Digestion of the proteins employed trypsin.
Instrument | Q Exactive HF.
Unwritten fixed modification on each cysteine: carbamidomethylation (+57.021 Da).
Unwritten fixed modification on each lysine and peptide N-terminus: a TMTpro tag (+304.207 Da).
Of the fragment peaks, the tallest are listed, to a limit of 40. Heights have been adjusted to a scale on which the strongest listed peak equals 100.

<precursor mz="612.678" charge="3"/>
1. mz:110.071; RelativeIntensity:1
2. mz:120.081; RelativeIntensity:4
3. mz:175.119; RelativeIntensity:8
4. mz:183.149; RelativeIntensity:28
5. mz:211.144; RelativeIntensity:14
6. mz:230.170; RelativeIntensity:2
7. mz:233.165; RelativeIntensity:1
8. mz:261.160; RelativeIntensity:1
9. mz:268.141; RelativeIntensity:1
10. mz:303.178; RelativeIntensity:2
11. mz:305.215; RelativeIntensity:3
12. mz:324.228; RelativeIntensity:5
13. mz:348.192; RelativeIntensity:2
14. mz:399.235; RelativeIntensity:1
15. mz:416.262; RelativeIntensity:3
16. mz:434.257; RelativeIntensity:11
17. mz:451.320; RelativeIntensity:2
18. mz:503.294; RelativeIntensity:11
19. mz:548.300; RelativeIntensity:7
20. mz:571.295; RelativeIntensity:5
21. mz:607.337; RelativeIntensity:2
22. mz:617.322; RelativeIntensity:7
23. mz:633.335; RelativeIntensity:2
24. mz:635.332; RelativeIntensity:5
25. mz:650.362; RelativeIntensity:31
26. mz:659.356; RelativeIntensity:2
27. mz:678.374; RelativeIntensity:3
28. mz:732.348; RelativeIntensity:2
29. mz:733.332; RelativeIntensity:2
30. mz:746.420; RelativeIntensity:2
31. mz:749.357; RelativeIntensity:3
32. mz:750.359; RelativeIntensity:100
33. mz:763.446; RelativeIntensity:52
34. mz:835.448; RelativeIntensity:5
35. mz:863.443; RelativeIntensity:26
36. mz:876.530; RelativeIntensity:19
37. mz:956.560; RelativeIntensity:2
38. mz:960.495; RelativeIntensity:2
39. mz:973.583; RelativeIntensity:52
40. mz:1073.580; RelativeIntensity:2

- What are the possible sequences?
  1. ENSDIPILFSLQR (99%)

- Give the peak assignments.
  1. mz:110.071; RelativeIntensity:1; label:unassigned
2. mz:120.081; RelativeIntensity:4; label:imm(F)
3. mz:175.119; RelativeIntensity:8; label:y1
4. mz:183.149; RelativeIntensity:28; label:int(IP-CO)
5. mz:211.144; RelativeIntensity:14; label:int(IP)
6. mz:230.170; RelativeIntensity:2; label:unassigned
7. mz:233.165; RelativeIntensity:1; label:int(LF-CO)
8. mz:261.160; RelativeIntensity:1; label:int(LF)
9. mz:268.141; RelativeIntensity:1; label:unassigned
10. mz:303.178; RelativeIntensity:2; label:y2
11. mz:305.215; RelativeIntensity:3; label:cleaved tag
12. mz:324.228; RelativeIntensity:5; label:int(IPI)
13. mz:348.192; RelativeIntensity:2; label:int(LFS)
14. mz:399.235; RelativeIntensity:1; label:y3-NH3
15. mz:416.262; RelativeIntensity:3; label:y3
16. mz:434.257; RelativeIntensity:11; label:b1
17. mz:451.320; RelativeIntensity:2; label:unassigned
18. mz:503.294; RelativeIntensity:11; label:y4
19. mz:548.300; RelativeIntensity:7; label:b2
20. mz:571.295; RelativeIntensity:5; label:unassigned
21. mz:607.337; RelativeIntensity:2; label:a3
22. mz:617.322; RelativeIntensity:7; label:b3-H2O
23. mz:633.335; RelativeIntensity:2; label:y5-NH3
24. mz:635.332; RelativeIntensity:5; label:b3
25. mz:650.362; RelativeIntensity:31; label:y5
26. mz:659.356; RelativeIntensity:2; label:unassigned
27. mz:678.374; RelativeIntensity:3; label:unassigned
28. mz:732.348; RelativeIntensity:2; label:b4-H2O
29. mz:733.332; RelativeIntensity:2; label:b4-NH3
30. mz:746.420; RelativeIntensity:2; label:y6-NH3
31. mz:749.357; RelativeIntensity:3; label:unassigned
32. mz:750.359; RelativeIntensity:100; label:b4
33. mz:763.446; RelativeIntensity:52; label:y6
34. mz:835.448; RelativeIntensity:5; label:a5
35. mz:863.443; RelativeIntensity:26; label:b5
36. mz:876.530; RelativeIntensity:19; label:y7
37. mz:956.560; RelativeIntensity:2; label:y8-NH3
38. mz:960.495; RelativeIntensity:2; label:b6
39. mz:973.583; RelativeIntensity:52; label:y8
40. mz:1073.580; RelativeIntensity:2; label:b7